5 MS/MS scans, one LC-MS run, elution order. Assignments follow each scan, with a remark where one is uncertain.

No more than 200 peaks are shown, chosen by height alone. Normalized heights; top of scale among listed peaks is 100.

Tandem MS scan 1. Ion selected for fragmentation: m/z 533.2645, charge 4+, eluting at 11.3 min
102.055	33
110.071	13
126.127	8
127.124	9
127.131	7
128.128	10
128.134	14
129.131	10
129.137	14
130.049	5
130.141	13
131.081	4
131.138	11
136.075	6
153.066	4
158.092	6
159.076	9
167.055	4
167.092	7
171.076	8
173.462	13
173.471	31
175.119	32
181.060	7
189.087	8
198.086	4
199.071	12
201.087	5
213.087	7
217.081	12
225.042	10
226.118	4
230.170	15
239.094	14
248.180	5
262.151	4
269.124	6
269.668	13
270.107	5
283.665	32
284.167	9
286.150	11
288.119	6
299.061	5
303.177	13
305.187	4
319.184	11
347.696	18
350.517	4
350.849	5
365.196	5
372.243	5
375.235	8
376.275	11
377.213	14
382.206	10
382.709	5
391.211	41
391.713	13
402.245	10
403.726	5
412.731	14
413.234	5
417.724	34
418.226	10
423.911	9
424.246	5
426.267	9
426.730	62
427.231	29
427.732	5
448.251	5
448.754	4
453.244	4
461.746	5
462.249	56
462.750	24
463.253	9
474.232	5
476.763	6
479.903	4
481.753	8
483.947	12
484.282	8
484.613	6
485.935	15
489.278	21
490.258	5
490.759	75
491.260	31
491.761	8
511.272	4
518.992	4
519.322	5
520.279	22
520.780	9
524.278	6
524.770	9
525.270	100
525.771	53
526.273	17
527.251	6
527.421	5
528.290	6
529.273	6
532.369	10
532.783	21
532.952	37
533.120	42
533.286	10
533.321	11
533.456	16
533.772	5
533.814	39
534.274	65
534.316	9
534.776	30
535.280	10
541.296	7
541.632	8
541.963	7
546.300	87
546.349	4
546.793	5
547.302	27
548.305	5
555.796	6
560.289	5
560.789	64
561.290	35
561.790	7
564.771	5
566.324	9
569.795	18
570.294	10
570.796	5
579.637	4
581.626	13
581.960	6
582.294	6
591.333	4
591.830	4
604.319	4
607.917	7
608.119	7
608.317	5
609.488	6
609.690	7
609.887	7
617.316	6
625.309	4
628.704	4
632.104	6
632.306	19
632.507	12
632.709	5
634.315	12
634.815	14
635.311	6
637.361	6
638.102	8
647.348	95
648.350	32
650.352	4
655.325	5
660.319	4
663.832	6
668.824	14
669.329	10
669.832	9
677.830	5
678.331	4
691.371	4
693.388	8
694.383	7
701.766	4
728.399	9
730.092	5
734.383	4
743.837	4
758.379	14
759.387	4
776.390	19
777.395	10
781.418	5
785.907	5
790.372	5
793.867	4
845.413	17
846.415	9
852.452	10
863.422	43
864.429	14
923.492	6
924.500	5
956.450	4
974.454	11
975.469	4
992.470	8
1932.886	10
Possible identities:
* [TMT6plex]-AAH[Carbamidomethyl]AGSAAGSAESETGSVQR: likely, 70%
* another sequence or form: long shot, 30%
Neutral mass: 2129.029 Da
Ion assignments: 102.055 = immonium E, 110.071 = immonium H, 126.127 = tag reporter, 127.124 = tag reporter, 127.131 = tag reporter, 128.128 = tag reporter, 128.134 = tag reporter, 129.131 = tag reporter, 129.137 = tag reporter, 130.141 = tag reporter, 131.081 = internal SA-CO, 131.138 = tag reporter, 158.092 = y1-NH3, 159.076 = internal SA, 175.119 = y1, 189.087 = internal ES-CO, 199.071 = internal ES-H2O, 201.087 = internal AE, 217.081 = internal ES, 230.170 = intact tag, 270.107 = internal SAE-H2O, 283.665 = b3(2+), 284.167 = b3(2+)+i, 286.150 = y2-NH3, 288.119 = internal SAE, 303.177 = y2, 319.184 = b4(2+), 347.696 = b5(2+), 372.243 = b2, 382.206 = b6-H2O(2+), 382.709 = b6-H2O(2+)+i, 391.211 = b6(2+), 391.713 = b6(2+)+i, 402.245 = y3, 417.724 = b7-H2O(2+), 418.226 = b7-H2O(2+)+i, 426.730 = b7(2+), 427.231 = b7(2+)+i, 427.732 = b7(2+)+2i, 453.244 = b8-H2O(2+), 462.249 = b8(2+), 462.750 = b8(2+)+i, 463.253 = b8(2+)+2i, 481.753 = b9-H2O(2+), 489.278 = y4, 490.759 = b9(2+), 491.260 = b9(2+)+i, 491.761 = b9(2+)+2i, 525.270 = b10-H2O(2+), 525.771 = b10-H2O(2+)+i, 526.273 = b10-H2O(2+)+2i, 528.290 = y5-H2O, 529.273 = y5-NH3, 546.300 = y5, 547.302 = y5+i, 548.305 = y5+2i, 560.789 = b11-H2O(2+), 561.290 = b11-H2O(2+)+i, 561.790 = b11-H2O(2+)+2i, 566.324 = b3, 569.795 = b11(2+), 570.294 = b11(2+)+i, 570.796 = b11(2+)+2i, 625.309 = b12-H2O(2+), 634.315 = b12(2+), 634.815 = b12(2+)+i, 635.311 = b12(2+)+2i, 637.361 = b4, 647.348 = y6, 648.350 = y6+i, 668.824 = b13-H2O(2+), 669.329 = b13-H2O(2+)+i, 669.832 = b13-H2O(2+)+2i, 677.830 = b13(2+), 678.331 = b13(2+)+i, 758.379 = y7-H2O, 759.387 = y7-H2O+i, 776.390 = y7, 777.395 = y7+i, 781.418 = b6, 845.413 = y8-H2O, 846.415 = y8-H2O+i, 852.452 = b7, 863.422 = y8, 864.429 = y8+i, 923.492 = b8, 924.500 = b8+i, 974.454 = y9-H2O, 992.470 = y9

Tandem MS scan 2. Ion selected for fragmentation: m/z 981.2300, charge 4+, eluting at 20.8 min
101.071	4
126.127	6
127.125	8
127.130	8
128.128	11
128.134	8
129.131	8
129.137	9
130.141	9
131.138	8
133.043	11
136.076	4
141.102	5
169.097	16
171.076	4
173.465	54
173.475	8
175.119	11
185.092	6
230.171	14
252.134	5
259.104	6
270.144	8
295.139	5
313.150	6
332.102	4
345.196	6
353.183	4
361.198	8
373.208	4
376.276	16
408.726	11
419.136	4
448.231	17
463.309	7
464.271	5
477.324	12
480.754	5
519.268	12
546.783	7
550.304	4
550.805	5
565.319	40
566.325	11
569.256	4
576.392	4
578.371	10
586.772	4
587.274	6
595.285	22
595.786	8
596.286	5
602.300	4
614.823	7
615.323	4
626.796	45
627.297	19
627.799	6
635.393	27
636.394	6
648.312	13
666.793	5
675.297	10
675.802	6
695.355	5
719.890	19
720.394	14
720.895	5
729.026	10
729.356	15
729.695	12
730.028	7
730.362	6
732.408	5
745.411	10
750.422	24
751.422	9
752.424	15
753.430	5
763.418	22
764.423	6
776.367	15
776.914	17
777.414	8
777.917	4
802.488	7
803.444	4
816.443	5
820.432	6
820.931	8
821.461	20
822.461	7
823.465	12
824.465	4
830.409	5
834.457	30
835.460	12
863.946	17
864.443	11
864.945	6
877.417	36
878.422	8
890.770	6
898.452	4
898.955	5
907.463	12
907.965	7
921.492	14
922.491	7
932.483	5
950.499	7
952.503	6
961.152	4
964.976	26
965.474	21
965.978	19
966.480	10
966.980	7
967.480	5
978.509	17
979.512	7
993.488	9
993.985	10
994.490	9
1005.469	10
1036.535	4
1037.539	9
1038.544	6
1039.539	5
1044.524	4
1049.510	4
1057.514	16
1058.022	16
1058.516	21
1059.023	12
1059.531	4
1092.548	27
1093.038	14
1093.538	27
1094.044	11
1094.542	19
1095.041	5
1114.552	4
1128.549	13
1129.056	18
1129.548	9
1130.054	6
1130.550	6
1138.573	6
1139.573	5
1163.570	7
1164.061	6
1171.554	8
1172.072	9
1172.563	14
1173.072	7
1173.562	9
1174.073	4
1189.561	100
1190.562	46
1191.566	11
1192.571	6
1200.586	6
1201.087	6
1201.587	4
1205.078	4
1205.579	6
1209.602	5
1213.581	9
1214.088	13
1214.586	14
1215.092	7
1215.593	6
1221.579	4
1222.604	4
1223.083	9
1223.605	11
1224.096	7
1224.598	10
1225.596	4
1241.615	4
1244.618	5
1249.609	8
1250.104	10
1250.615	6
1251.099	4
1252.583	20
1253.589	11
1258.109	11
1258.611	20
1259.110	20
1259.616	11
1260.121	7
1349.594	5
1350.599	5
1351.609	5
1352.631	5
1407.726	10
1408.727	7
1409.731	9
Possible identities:
* [TMT6plex]-DQEVEIREPINSSSN[Deamidated]GQAASTAPATTSEAN[Deamidated]GTTK[TMT6plex]: near certain, 98%
Modified residues: a TMT 6/10/11-plex tag on the N-terminus, deamidation on N15, deamidation on N30 and a TMT 6/10/11-plex tag on K34 | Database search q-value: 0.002 | Neutral mass: 3920.891 Da
Ion assignments: 101.071 = immonium Q, 126.127 = tag reporter, 127.125 = tag reporter, 127.130 = tag reporter, 128.128 = tag reporter, 128.134 = tag reporter, 129.131 = tag reporter, 129.137 = tag reporter, 130.141 = tag reporter, 131.138 = tag reporter, 230.171 = intact tag, 252.134 = internal TAP-H2O, 270.144 = internal TAP, 345.196 = b1, 376.276 = y1, 477.324 = y2, 519.268 = y8(2+), 550.304 = b7(2+), 550.805 = b7(2+)+i, 578.371 = y3, 602.300 = b3, 614.823 = b8(2+), 615.323 = b8(2+)+i, 635.393 = y4, 636.394 = y4+i, 695.355 = y12-H2O(2+), 719.890 = b10(2+), 720.394 = b10(2+)+i, 720.895 = b10(2+)+2i, 732.408 = y5-H2O, 750.422 = y5, 751.422 = y5+i, 776.914 = b11(2+), 777.414 = b11(2+)+i, 777.917 = b11(2+)+2i, 803.444 = y6-H2O, 820.432 = b12(2+), 820.931 = b12(2+)+i, 821.461 = y6, 822.461 = y6+i, 830.409 = b5, 863.946 = b13(2+), 864.443 = b13(2+)+i, 864.945 = b13(2+)+2i, 898.452 = b14-H2O(2+), 898.955 = b14-H2O(2+)+i, 907.463 = b14(2+), 907.965 = b14(2+)+i, 932.483 = y7-H2O, 950.499 = y7, 964.976 = b15(2+), 965.474 = b15(2+)+i, 965.978 = b15(2+)+2i, 966.480 = b15(2+)+3i, 993.488 = b16(2+), 993.985 = b16(2+)+i, 994.490 = b16(2+)+2i, 1037.539 = y8, 1038.544 = y8+i, 1039.539 = y8+2i, 1057.514 = b17(2+), 1058.022 = b17(2+)+i, 1058.516 = b17(2+)+2i, 1059.023 = b17(2+)+3i, 1128.549 = b19(2+), 1129.056 = b19(2+)+i, 1138.573 = y9, 1139.573 = y9+i, 1172.072 = b20(2+), 1172.563 = b20(2+)+i, 1173.072 = b20(2+)+2i, 1213.581 = b21-H2O(2+), 1214.088 = b21-H2O(2+)+i, 1214.586 = b21-H2O(2+)+2i, 1215.092 = b21-H2O(2+)+3i, 1222.604 = b21(2+), 1249.609 = b22-NH3(2+), 1250.104 = b22-NH3(2+)+i, 1250.615 = b22-NH3(2+)+2i, 1258.109 = b22(2+), 1258.611 = b22(2+)+i, 1259.110 = b22(2+)+2i, 1259.616 = b22(2+)+3i, 1407.726 = y12, 1408.727 = y12+i, 1409.731 = y12+2i

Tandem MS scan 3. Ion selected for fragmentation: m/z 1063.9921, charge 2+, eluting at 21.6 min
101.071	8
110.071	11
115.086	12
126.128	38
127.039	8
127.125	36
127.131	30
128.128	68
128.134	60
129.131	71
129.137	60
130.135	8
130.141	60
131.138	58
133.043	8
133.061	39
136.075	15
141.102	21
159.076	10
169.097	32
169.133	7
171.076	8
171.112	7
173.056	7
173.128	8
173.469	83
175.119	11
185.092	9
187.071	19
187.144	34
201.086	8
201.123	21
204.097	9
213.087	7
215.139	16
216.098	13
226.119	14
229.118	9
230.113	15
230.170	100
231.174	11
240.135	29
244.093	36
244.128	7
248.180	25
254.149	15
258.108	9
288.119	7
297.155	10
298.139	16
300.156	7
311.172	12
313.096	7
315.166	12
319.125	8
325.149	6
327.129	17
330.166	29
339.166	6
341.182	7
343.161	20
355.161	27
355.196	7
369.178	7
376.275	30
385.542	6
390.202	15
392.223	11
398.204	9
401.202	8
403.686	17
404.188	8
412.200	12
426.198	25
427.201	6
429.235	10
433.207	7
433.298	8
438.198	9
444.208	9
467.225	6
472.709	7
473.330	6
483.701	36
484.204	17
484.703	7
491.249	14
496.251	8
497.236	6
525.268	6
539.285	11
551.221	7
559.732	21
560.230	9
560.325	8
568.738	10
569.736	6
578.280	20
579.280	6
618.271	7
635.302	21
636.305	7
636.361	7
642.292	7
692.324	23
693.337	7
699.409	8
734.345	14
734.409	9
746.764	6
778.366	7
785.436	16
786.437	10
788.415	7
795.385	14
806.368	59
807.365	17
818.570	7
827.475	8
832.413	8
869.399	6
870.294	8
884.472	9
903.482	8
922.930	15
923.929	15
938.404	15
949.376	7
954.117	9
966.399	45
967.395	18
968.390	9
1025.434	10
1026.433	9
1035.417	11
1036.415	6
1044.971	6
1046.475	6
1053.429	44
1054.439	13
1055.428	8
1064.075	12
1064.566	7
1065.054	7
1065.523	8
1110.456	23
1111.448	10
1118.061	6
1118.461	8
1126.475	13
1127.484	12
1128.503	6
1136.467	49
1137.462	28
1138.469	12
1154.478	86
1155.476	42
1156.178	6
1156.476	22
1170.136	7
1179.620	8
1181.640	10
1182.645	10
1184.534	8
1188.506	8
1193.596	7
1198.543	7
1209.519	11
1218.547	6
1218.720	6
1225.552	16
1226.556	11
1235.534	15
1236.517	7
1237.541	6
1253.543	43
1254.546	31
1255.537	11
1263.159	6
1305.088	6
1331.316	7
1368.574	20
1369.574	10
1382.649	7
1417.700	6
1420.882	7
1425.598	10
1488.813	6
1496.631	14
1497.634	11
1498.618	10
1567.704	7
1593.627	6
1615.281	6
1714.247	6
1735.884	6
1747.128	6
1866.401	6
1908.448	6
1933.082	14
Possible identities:
* [TMT6plex]-C[Carbamidomethyl]TSGGNC[Carbamidomethyl]STVNGAVTIDAN: near certain, 99%
Modified residues: a TMT 6/10/11-plex tag on the N-terminus, carbamidomethylation on C1 and carbamidomethylation on C7 | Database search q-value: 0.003 | Neutral mass: 2125.970 Da
Ion assignments: 126.128 = tag reporter, 127.125 = tag reporter, 127.131 = tag reporter, 128.128 = tag reporter, 128.134 = tag reporter, 129.131 = tag reporter, 129.137 = tag reporter, 130.135 = tag reporter, 130.141 = tag reporter, 131.138 = tag reporter, 133.043 = immonium C(cam), 133.061 = y1, 187.071 = y2-NH3, 204.097 = y2, 230.170 = intact tag, 231.174 = intact tag+i, 297.155 = internal TVN-H2O, 300.156 = internal IDA, 315.166 = internal TVN, 319.125 = y3, 330.166 = internal TID, 390.202 = b1, 401.202 = internal TIDA, 429.235 = internal VTID, 491.249 = b2, 578.280 = b3, 579.280 = b3+i, 635.302 = b4, 636.305 = b4+i, 692.324 = b5, 806.368 = b6, 807.365 = b6+i, 938.404 = a7, 949.376 = b7-NH3, 966.399 = b7, 967.395 = b7+i, 968.390 = b7+2i, 1025.434 = a8, 1026.433 = a8+i, 1035.417 = b8-H2O, 1036.415 = b8-H2O+i, 1053.429 = b8, 1054.439 = b8+i, 1126.475 = a9, 1127.484 = a9+i, 1136.467 = b9-H2O, 1137.462 = b9-H2O+i, 1138.469 = b9-H2O+2i, 1154.478 = b9, 1155.476 = b9+i, 1156.476 = b9+2i, 1225.552 = a10, 1226.556 = a10+i, 1235.534 = b10-H2O, 1236.517 = b10-NH3, 1253.543 = b10, 1254.546 = b10+i

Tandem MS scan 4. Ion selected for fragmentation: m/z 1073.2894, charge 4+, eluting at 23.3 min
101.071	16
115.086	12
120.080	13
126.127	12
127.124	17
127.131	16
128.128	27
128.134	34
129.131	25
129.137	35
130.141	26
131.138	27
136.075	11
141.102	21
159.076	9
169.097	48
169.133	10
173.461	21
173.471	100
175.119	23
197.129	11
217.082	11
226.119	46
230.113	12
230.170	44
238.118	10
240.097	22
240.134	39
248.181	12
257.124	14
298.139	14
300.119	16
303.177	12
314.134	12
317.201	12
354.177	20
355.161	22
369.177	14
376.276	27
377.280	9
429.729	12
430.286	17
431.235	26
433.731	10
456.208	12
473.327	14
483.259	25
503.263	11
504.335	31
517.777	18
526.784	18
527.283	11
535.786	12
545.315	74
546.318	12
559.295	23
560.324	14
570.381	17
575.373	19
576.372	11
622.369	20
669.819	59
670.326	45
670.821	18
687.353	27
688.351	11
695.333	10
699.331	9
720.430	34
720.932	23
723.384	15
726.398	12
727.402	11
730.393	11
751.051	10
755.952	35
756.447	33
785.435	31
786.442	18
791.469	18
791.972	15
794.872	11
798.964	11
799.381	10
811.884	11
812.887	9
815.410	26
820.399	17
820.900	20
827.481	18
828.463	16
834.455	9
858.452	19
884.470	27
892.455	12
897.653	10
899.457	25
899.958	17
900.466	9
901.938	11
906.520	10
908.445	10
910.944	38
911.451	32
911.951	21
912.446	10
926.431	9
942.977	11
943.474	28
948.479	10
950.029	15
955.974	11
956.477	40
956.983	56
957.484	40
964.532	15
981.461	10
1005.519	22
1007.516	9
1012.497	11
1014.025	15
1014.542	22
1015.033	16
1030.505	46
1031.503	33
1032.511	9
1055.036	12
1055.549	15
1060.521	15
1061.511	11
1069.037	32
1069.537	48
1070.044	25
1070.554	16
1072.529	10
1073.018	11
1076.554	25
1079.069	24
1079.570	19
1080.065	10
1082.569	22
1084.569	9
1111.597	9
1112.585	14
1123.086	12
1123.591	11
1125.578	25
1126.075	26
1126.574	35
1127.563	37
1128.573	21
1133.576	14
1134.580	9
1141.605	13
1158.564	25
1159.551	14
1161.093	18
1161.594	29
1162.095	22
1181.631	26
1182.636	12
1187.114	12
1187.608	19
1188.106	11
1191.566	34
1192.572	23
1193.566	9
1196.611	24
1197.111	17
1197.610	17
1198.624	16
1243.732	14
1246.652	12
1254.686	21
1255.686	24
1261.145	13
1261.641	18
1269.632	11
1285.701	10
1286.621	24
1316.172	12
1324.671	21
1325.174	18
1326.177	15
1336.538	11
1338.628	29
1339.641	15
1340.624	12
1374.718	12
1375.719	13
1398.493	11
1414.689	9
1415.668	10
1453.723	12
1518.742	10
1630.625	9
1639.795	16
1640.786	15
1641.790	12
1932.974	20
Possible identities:
* [TMT6plex]-STK[TMT6plex]PIEEPVAATESEESESPTDPSAAPSDTPSM[Oxidation]ALTR: very likely, 90%
Modified residues: a TMT 6/10/11-plex tag on the N-terminus, a TMT 6/10/11-plex tag on K3 and oxidation on M33 | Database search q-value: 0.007 | Neutral mass: 4289.128 Da
Ion assignments: 126.127 = tag reporter, 127.124 = tag reporter, 127.131 = tag reporter, 128.128 = tag reporter, 128.134 = tag reporter, 129.131 = tag reporter, 129.137 = tag reporter, 130.141 = tag reporter, 131.138 = tag reporter, 175.119 = y1, 230.170 = intact tag, 317.201 = b1, 622.369 = b7(2+), 720.430 = b9(2+), 720.932 = b9(2+)+i, 755.952 = b10(2+), 756.447 = b10(2+)+i, 791.469 = b11(2+), 791.972 = b11(2+)+i, 828.463 = y8-CH4SO, 892.455 = y8, 906.520 = b13(2+), 950.029 = b14(2+), 1014.542 = b15(2+), 1079.069 = b16(2+), 1079.570 = b16(2+)+i, 1080.065 = b16(2+)+2i, 1127.563 = y11-CH4SO, 1128.573 = y11-CH4SO+i, 1187.114 = b18(2+), 1187.608 = b18(2+)+i, 1188.106 = b18(2+)+2i, 1191.566 = y11, 1192.572 = y11+i, 1193.566 = y11+2i, 1243.732 = b7, 1453.723 = y15-CH4SO

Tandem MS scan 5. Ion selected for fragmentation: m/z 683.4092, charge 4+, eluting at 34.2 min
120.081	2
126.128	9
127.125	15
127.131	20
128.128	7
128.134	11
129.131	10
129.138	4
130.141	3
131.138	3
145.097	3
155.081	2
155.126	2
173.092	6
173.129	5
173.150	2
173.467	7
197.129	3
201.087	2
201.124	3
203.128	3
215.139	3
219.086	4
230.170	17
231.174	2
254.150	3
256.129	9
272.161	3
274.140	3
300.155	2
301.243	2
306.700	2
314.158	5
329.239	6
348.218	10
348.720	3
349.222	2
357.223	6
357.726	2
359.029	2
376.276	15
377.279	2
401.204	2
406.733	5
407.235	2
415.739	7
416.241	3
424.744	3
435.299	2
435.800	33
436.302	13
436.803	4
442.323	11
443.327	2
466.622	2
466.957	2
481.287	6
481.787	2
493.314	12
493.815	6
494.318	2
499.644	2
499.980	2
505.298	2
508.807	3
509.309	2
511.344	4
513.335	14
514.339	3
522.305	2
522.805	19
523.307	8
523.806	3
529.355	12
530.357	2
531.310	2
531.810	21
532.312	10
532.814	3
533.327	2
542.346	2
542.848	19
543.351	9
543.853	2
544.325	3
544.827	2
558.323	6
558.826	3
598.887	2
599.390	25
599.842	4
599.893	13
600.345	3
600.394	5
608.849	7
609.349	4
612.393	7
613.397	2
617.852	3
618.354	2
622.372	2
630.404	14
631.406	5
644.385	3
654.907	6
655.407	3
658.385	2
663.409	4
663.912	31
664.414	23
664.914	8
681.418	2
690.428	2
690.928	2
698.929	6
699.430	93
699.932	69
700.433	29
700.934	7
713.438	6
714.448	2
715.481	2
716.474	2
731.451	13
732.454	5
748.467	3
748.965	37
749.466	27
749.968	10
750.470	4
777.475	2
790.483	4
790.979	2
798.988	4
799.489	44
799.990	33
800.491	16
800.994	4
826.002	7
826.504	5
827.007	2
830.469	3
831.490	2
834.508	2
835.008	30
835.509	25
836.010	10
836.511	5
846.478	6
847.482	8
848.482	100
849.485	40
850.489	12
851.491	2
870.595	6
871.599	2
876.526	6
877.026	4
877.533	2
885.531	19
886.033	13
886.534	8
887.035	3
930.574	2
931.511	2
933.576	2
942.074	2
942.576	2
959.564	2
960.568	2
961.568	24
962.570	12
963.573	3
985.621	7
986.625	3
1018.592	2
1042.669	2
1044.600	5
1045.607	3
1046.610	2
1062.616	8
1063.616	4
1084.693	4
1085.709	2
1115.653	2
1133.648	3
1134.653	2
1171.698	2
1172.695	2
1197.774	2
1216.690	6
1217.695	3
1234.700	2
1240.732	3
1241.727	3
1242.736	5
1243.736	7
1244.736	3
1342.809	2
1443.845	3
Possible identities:
* [TMT6plex]-VLSTTN[Deamidated]LTATVAELVDK[TMT6plex]HK[TMT6plex] picked at isotope +2: very likely, 90%
Modified residues: a TMT 6/10/11-plex tag on the N-terminus, deamidation on N6, a TMT 6/10/11-plex tag on K17 and a TMT 6/10/11-plex tag on K19 | Neutral mass: 2729.608 Da (M+2 peak)
Ion assignments: 126.128 = tag reporter, 127.125 = tag reporter, 127.131 = tag reporter, 128.128 = tag reporter, 128.134 = tag reporter, 129.131 = tag reporter, 129.138 = tag reporter, 130.141 = tag reporter, 131.138 = tag reporter, 145.097 = internal TA-CO, 155.081 = internal TA-H2O, 173.092 = internal TA, 173.129 = internal LS-CO, 197.129 = internal LT-H2O, 201.087 = internal AE, 201.124 = internal LS, 215.139 = internal LT, 230.170 = intact tag, 231.174 = intact tag+i, 254.150 = internal ATV-H2O, 256.129 = internal TAT-H2O, 272.161 = internal ATV, 274.140 = internal TAT, 300.155 = internal VAE, 301.243 = a1, 329.239 = b1, 376.276 = y1, 377.279 = y1+i, 401.204 = internal N[Deamidated]LTA, 435.800 = y3(2+), 436.302 = y3(2+)+i, 436.803 = y3(2+)+2i, 442.323 = b2, 443.327 = b2+i, 466.622 = y8(3+), 466.957 = y8(3+)+i, 493.314 = y4(2+), 493.815 = y4(2+)+i, 494.318 = y4(2+)+2i, 499.644 = y9(3+), 499.980 = y9(3+)+i, 511.344 = b3-H2O, 513.335 = y2, 514.339 = y2+i, 529.355 = b3, 530.357 = b3+i, 533.327 = y10(3+), 542.848 = y5(2+), 543.351 = y5(2+)+i, 543.853 = y5(2+)+2i, 599.390 = y6(2+), 599.893 = y6(2+)+i, 600.394 = y6(2+)+2i, 612.393 = b4-H2O, 613.397 = b4-H2O+i, 630.404 = b4, 631.406 = b4+i, 654.907 = y7-H2O(2+), 655.407 = y7-H2O(2+)+i, 663.912 = y7(2+), 664.414 = y7(2+)+i, 664.914 = y7(2+)+2i, 690.428 = y8-H2O(2+), 690.928 = y8-H2O(2+)+i, 699.430 = y8(2+), 699.932 = y8(2+)+i, 700.433 = y8(2+)+2i, 700.934 = y8(2+)+3i, 713.438 = b5-H2O, 731.451 = b5, 732.454 = b5+i, 748.965 = y9(2+), 749.466 = y9(2+)+i, 749.968 = y9(2+)+2i, 750.470 = y9(2+)+3i, 790.483 = y10-H2O(2+), 790.979 = y10-H2O(2+)+i, 799.489 = y10(2+), 799.990 = y10(2+)+i, 800.491 = y10(2+)+2i, 800.994 = y10(2+)+3i, 826.002 = y11-H2O(2+), 826.504 = y11-H2O(2+)+i, 827.007 = y11-H2O(2+)+2i, 835.008 = y11(2+), 835.509 = y11(2+)+i, 836.010 = y11(2+)+2i, 836.511 = y11(2+)+3i, 846.478 = b6, 847.482 = b6+i, 848.482 = b6+2i, 849.485 = b6+3i, 870.595 = y3, 871.599 = y3+i, 876.526 = y12-H2O(2+), 877.026 = y12-H2O(2+)+i, 877.533 = y12-H2O(2+)+2i, 885.531 = y12(2+), 886.033 = y12(2+)+i, 886.534 = y12(2+)+2i, 887.035 = y12(2+)+3i, 942.074 = y13(2+), 942.576 = y13(2+)+i, 959.564 = b7, 960.568 = b7+i, 961.568 = b7+2i, 962.570 = b7+3i, 985.621 = y4, 986.625 = y4+i, 1084.693 = y5, 1197.774 = y6

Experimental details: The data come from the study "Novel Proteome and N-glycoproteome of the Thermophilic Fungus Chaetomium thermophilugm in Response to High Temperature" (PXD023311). The biological source of the sample is Thermochaetoides thermophila. Sample conditions: strain: CGMCC 3.17990; material: mycelium; medium: CCM medium; time: 3 days growth; temperature: 30, 50 and 55 °C mixed in one TMT set; fraction: 1. Enzyme: trypsin. Fragmentation by HCD; spectra measured on Q Exactive Plus.